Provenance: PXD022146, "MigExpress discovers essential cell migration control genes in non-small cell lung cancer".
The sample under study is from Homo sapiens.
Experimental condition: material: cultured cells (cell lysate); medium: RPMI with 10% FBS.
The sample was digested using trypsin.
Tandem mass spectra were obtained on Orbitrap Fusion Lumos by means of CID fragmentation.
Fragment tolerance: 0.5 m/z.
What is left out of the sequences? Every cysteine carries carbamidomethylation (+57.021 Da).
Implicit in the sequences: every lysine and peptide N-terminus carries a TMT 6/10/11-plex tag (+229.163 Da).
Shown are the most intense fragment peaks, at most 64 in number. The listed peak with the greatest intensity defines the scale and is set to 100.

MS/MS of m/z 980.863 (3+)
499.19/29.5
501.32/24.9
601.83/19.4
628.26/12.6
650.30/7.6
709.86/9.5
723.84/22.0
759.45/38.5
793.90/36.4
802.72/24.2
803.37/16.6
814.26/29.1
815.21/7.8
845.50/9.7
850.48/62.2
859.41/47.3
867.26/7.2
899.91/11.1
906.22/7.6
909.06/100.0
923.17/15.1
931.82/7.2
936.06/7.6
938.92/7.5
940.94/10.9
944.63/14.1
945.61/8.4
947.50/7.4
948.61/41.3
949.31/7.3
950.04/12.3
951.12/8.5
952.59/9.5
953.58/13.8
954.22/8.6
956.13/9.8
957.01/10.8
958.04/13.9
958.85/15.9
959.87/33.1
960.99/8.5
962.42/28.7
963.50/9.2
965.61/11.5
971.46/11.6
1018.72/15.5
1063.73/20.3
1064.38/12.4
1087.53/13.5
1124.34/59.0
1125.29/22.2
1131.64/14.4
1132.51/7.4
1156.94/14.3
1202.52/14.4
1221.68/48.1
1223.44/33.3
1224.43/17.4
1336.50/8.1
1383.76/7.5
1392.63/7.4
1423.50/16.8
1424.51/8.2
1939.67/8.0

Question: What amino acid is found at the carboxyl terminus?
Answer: Arginine (R).

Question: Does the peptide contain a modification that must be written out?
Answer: The answer is no.

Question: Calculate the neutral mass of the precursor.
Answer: Neutral mass: 2939.567 Da; formula: (m/z − 1.00728) × 3.

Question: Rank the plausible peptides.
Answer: GKELDSNPFASLVFYWEPLNR
Probability correct: 99%

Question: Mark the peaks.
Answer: {"499.19": "y4", "501.32": "b5^2+", "601.83": "b7^2+", "628.26": "y5", "650.30": "b8^2+", "723.84": "b9^2+", "759.45": "b10^2+", "793.90": "b11-H2O^2+", "802.72": "b11^2+", "814.26": "y6", "815.21": "y6 M+1", "850.48": "b12-H2O^2+", "859.41": "b12^2+", "899.91": "b13-H2O^2+", "909.06": "b13^2+", "1064.38": "b15^2+", "1124.34": "y8", "1125.29": "y8 M+1", "1156.94": "b16^2+", "1202.52": "b7", "1221.68": "b17^2+", "1223.44": "y9", "1224.43": "y9 M+1", "1336.50": "y10", "1383.76": "b20^2+", "1423.50": "y11", "1424.51": "y11 M+1", "1939.67": "y16"}

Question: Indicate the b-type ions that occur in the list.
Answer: b5, b7, b8, b9, b10, b11, b12, b13, b15, b16, b17 and b20.

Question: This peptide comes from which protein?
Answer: Pyridoxine-5'-phosphate oxidase (PNPO, Q9NVS9), residues 118 to 138.

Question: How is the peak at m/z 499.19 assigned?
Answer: What appears at m/z 499.19 is y4, namely the last 4 residues (PLNR), charge 1+.